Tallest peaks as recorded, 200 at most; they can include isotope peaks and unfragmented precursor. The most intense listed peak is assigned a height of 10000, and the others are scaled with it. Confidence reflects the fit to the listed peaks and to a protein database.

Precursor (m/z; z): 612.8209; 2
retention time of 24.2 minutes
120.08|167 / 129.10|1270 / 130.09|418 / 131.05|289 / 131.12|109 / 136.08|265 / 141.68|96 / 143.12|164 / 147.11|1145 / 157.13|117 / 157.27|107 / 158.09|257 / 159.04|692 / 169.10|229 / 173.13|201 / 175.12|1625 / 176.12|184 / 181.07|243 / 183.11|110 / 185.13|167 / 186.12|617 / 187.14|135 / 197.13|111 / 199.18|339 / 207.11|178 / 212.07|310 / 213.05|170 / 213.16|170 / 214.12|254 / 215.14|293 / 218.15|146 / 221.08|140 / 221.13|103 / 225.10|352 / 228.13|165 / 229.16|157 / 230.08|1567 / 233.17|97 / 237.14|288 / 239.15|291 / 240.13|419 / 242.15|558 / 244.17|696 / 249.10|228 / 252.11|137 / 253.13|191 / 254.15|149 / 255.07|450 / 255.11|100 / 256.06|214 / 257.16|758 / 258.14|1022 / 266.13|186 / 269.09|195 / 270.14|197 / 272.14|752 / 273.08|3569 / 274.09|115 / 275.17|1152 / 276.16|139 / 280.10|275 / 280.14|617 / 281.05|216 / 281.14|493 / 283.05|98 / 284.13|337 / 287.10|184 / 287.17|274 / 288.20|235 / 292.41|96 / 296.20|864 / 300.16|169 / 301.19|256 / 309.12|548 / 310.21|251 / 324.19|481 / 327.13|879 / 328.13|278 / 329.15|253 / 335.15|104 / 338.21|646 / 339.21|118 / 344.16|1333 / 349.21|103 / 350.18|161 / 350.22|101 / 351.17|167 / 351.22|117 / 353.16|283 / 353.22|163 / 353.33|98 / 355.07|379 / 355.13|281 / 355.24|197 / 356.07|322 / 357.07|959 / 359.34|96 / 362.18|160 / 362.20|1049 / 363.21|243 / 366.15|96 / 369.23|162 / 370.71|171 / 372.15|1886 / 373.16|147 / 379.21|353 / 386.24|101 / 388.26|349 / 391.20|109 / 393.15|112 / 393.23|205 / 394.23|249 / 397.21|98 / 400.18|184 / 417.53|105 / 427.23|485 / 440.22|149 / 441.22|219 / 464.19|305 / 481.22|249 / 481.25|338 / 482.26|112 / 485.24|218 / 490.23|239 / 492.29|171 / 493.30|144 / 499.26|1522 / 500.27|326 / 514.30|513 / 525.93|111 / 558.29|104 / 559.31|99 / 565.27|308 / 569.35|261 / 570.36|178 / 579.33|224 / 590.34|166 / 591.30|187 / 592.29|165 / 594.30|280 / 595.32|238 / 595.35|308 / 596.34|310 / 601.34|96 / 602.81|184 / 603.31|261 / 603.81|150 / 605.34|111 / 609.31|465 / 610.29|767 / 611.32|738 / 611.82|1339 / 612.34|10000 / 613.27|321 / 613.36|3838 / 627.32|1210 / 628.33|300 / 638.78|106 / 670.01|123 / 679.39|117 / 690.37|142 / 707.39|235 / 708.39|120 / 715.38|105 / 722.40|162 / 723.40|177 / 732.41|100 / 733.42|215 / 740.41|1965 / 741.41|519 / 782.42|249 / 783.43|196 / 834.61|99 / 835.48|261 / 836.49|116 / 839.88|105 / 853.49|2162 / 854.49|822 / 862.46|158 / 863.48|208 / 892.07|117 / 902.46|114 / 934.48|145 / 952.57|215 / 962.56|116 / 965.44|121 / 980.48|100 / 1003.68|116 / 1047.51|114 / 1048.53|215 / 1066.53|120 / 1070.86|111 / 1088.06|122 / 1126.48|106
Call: [Carbamyl]-DNVLIQHSGAK - secure, 99%
PTMs: carbamylation on the N-terminus; Elemental formula: C51H85N17O18; Calculated mass: 1223.6258 Da; Precursor mass error: +1.1 ppm; Explained intensity: 38%; Bonds covered: 10 of 10; Organism: Homo sapiens; Observed mass: 1223.627 Da; Order not shown by the fragments: none
Ions assigned: y(1) = 147.11, y(2) = 218.15, y(3) = 275.17, y(4) = 362.20, y(5) = 499.26, y(6) = 627.32, y(7) = 740.41, y(7)^2 = 370.71, y(8) = 853.49, b(1) = 159.04, b(2) = 273.08, b(3) = 372.15, b(4) = 485.24, y(1)-H2O = 129.10, y(1)-NH3 = 130.09, y(3)-H2O = 257.16, y(3)-NH3 = 258.14, y(5)-H2O = 481.25, y(6)-H2O = 609.31, y(6)-NH3 = 610.29, y(7)-H2O = 722.40, y(8)-H2O = 835.48, b(2)-H2O = 255.07, b(2)-NH3 = 256.06, b(3)-NH3 = 355.13, a(1) = 131.05, a(3) = 344.16, int(NV-CO) = 186.12, int(VL) = 213.16, int(NV) = 214.12, int(HS) = 225.10, int(IQ) = 242.15, int(QH) = 266.13, int(QHS-H2O) = 335.15, int(QHS) = 353.16, int(LIQ) = 355.24, int(IQH) = 379.21, int(LIQH) = 492.29, b(2) iso1 = 274.09, y(4) iso1 = 363.21, b(3) iso1 = 373.16, y(5)-H2O iso1 = 482.26, y(5) iso1 = 500.27, y(6) iso1 = 628.33, y(7) iso1 = 741.41, y(8)-H2O iso1 = 836.49, y(8) iso1 = 854.49

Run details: Material from Homo sapiens was analysed. Enzyme: trypsin. Peptides were fragmented with HCD.